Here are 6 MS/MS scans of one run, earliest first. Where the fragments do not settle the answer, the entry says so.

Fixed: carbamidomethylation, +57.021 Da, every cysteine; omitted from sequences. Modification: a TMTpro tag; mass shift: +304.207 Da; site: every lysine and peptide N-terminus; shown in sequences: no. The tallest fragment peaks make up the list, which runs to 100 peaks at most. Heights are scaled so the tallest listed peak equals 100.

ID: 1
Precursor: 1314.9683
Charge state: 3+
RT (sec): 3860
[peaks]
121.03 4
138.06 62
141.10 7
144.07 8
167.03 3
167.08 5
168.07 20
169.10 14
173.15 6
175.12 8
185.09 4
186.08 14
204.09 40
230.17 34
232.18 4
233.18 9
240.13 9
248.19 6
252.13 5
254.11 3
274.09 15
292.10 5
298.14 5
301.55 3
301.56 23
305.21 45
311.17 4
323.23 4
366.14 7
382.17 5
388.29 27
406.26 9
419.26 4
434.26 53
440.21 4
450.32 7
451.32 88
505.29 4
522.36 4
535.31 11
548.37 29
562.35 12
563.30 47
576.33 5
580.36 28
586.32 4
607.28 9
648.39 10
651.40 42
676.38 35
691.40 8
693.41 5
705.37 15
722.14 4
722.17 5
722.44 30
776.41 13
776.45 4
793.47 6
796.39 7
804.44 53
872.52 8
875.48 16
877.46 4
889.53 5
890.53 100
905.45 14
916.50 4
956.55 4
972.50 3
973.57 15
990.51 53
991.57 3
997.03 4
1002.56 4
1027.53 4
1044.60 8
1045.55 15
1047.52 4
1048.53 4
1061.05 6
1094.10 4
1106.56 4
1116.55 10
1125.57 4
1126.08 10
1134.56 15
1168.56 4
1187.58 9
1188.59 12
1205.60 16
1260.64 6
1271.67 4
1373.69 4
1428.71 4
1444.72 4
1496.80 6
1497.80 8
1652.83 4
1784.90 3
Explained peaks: 451.32 = y1, 580.36 = y2, 651.40 = y3, 722.44 = y4, 793.47 = y5, 890.53 = y6, 991.57 = y7, 434.26 = b1, 563.30 = b2, 676.38 = b3, 804.44 = b4, 875.48 = b5, 990.51 = b6, 1047.52 = b7, 562.35 = y2-H2O, 776.45 = y5-NH3, 872.52 = y6-H2O, 973.57 = y7-H2O, 1044.60 = y8-H2O, 972.50 = b6-H2O, 1116.55 = b8-H3PO4, 1187.58 = b9-H3PO4, 406.26 = a1, 535.31 = a2, 648.39 = a3, 141.10 = int(AP-CO), 169.10 = int(AP), 240.13 = int(APA), 298.14 = int(EPA), 311.17 = int(APAA), 440.21 = int(PAAAE), 691.40 = int(KEE), 916.50 = int(PAADKE), 305.21 = cleaved tag, 1048.53 = b7 isotope, 1188.59 = b9-H3PO4 isotope
Candidate sequences:
#1 EELQAN[Deamidated]GS[Phospho]APAADKEEPAS[Phospho]GSAATPAAAEK via the M+1 peak, good

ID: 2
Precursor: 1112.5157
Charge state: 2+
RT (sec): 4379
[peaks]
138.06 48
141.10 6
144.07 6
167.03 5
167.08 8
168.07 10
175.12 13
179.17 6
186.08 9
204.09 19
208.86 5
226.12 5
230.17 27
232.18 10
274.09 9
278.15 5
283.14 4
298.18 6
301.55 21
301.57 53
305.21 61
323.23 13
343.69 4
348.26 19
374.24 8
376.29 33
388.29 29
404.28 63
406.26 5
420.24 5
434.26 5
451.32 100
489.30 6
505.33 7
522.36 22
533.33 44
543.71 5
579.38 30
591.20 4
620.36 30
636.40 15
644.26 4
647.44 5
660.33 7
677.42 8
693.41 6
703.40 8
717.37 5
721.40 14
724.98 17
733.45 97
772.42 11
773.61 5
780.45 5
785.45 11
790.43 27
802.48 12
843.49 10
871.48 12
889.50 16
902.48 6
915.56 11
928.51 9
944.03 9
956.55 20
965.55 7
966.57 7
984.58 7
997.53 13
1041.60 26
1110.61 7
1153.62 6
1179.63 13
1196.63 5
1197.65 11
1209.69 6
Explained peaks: 451.32 = y1, 522.36 = y2, 579.38 = y3, 636.40 = y4, 733.45 = y5, 404.28 = b1, 533.33 = b2, 620.36 = b3, 721.40 = b4, 802.48 = y6-H3PO4, 915.56 = y7-H3PO4, 703.40 = b4-H2O, 790.43 = b5-H3PO4, 889.50 = b6-H3PO4, 376.29 = a1, 505.33 = a2, 693.41 = a4, 283.14 = int(PGGA), 305.21 = cleaved tag
Candidate sequences:
#1 VESTS[Phospho]VGS[Phospho]IS[Phospho]PGGAK, good

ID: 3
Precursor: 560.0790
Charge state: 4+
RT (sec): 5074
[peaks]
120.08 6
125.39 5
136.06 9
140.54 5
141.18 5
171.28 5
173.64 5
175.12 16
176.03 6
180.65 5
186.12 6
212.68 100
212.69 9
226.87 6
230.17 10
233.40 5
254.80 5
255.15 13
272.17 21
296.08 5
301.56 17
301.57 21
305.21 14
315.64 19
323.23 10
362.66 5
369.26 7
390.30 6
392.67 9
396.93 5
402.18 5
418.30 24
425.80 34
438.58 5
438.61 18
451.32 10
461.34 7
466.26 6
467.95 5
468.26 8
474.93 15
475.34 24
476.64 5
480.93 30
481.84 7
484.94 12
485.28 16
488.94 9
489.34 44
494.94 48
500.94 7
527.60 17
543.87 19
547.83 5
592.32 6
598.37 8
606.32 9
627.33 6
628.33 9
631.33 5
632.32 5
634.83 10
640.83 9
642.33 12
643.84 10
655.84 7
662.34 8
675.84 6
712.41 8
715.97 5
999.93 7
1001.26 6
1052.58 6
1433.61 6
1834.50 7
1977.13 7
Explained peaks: 175.12 = y1, 272.17 = y2, 186.12 = y3++, 485.28 = y4, 598.37 = y5, 712.41 = y6, 369.26 = b1++, 425.80 = b2++, 475.34 = b3++, 543.87 = b4++, 255.15 = y2-NH3, 468.26 = y4-NH3, 1052.58 = y10-H3PO4, 305.21 = cleaved tag
Candidate sequences:
#1 KLVHTGS[Phospho]LNINVPR via the M+1 peak, tentative
#2 KLVHT[Phospho]GSLNINVPR via the M+1 peak, tentative

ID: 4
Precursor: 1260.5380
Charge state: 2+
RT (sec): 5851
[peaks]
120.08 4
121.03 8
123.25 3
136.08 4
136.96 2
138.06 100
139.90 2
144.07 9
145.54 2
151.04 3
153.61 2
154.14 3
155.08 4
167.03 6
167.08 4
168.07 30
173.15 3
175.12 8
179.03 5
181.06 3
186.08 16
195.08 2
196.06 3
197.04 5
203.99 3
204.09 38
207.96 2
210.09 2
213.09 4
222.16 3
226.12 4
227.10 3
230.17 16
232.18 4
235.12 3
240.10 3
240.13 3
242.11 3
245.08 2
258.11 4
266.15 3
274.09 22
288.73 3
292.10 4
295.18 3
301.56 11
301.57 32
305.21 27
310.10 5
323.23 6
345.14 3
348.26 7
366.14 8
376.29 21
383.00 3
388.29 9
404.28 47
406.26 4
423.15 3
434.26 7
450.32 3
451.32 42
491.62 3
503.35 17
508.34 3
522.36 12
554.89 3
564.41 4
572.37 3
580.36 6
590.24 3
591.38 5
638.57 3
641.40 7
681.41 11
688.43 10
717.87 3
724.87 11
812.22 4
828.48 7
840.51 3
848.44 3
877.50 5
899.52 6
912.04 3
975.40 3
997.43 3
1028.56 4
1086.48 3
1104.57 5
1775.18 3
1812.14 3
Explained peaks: 451.32 = y1, 580.36 = y2, 681.41 = y3, 828.48 = y4, 899.52 = y5, 1028.56 = y6, 404.28 = b1, 503.35 = b2, 572.37 = b3-H3PO4, 376.29 = a1, 120.08 = imm F, 305.21 = cleaved tag
Candidate sequences:
#1 VVS[Phospho]S[Phospho]TS[Phospho]EEEEAFTEK, speculative
#2 VVS[Phospho]S[Phospho]T[Phospho]SEEEEAFTEK, speculative
#3 VVS[Phospho]ST[Phospho]S[Phospho]EEEEAFTEK, speculative
#4 VVSS[Phospho]T[Phospho]S[Phospho]EEEEAFTEK, speculative

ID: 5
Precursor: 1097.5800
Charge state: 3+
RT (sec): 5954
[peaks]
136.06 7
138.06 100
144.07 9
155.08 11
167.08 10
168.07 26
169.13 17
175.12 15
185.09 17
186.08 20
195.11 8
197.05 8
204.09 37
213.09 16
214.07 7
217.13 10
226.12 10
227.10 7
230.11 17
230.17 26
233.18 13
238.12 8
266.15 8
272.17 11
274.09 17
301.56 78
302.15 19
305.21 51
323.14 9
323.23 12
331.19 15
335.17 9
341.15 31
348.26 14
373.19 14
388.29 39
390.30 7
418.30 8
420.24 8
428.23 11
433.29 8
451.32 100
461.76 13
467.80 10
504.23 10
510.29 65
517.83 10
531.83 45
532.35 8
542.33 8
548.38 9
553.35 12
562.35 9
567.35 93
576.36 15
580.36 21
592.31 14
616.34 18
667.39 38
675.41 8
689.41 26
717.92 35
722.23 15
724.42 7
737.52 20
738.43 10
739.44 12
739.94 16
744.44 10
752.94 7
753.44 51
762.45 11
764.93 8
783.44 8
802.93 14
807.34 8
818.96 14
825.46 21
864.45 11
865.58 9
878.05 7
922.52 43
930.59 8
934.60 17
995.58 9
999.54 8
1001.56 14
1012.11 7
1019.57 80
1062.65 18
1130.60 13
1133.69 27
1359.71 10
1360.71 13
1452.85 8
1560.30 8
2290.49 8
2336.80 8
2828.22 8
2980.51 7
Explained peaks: 451.32 = y1, 580.36 = y2, 667.39 = y3, 738.43 = y4, 825.46 = y5, 922.52 = y6, 461.76 = y6++, 1019.57 = y7, 510.29 = y7++, 1359.71 = y10, 737.52 = b1, 865.58 = b2, 433.29 = b2++, 616.34 = b6++, 562.35 = y2-H2O, 1001.56 = y7-H2O, 1130.60 = y8-NH3, 934.60 = b3-H3PO4, 467.80 = b3-H3PO4++, 1062.65 = b5-H3PO4, 531.83 = b5-H3PO4++, 1133.69 = b6-H3PO4, 567.35 = b6-H3PO4++, 689.41 = b8-H3PO4++, 717.92 = b9-H3PO4++, 753.44 = b10-H3PO4++, 818.96 = b11-H3PO4++, 167.08 = int(PS-H2O), 185.09 = int(PS), 195.11 = int(PP), 213.09 = int(PD), 226.12 = int(QP), 302.15 = int(PFG), 341.15 = int(PDQ), 373.19 = int(APFG), 504.23 = int(PFGAM), 305.21 = cleaved tag, 1360.71 = y10 isotope
Candidate sequences:
#1 KQS[Phospho]GAAPFGAMPVPDQPPSASEK via the M+1 peak, firm

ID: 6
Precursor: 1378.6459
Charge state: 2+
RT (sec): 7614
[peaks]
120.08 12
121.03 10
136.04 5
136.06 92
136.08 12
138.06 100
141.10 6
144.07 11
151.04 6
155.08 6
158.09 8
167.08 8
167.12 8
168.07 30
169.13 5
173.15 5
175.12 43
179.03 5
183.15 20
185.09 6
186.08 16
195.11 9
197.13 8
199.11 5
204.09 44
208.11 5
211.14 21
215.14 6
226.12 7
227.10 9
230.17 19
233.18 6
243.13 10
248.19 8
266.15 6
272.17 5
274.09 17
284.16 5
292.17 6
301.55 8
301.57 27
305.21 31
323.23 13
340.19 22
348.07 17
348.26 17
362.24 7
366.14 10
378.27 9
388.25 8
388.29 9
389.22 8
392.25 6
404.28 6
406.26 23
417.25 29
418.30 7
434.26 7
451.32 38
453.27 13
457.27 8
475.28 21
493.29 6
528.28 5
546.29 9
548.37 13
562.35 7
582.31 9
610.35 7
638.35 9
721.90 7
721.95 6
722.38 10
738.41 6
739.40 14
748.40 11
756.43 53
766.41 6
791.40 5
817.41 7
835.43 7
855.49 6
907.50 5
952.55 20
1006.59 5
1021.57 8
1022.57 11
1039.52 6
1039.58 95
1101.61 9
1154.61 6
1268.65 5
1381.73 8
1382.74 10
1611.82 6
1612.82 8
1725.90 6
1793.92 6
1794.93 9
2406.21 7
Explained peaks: 175.12 = y1, 417.25 = y3, 546.29 = y4, 756.43 = y6, 855.49 = y7, 952.55 = y8, 1039.58 = y9, 1154.61 = y10, 1268.65 = y11, 1381.73 = y12, 1611.82 = y14, 406.26 = b1, 158.09 = y1-NH3, 528.28 = y4-H2O, 738.41 = y6-H2O, 739.40 = y6-NH3, 1021.57 = y9-H2O, 1793.92 = y16-H3PO4, 475.28 = b2-H3PO4, 638.35 = b3-H3PO4, 766.41 = b4-H3PO4, 378.27 = a1, 266.15 = int(SPV-H2O), 284.16 = int(SPV), 340.19 = int(PLE), 453.27 = int(PLEL), 582.31 = int(PLELE), 136.08 = imm Y, 305.21 = cleaved tag, 1022.57 = y9-H2O isotope, 1382.74 = y12 isotope, 1612.82 = y14 isotope, 1794.93 = y16-H3PO4 isotope
Candidate sequences:
#1 TS[Phospho]YQS[Phospho]LTELNDSPVPLELER via the M+1 peak, good
#2 TS[Phospho]YQSLT[Phospho]ELNDSPVPLELER via the M+1 peak, speculative

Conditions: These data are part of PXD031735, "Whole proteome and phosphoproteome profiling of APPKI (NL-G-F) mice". Derived from Mus musculus. enzyme=trypsin. Mass spectrometer: Q Exactive HF. Fragmentation method: HCD.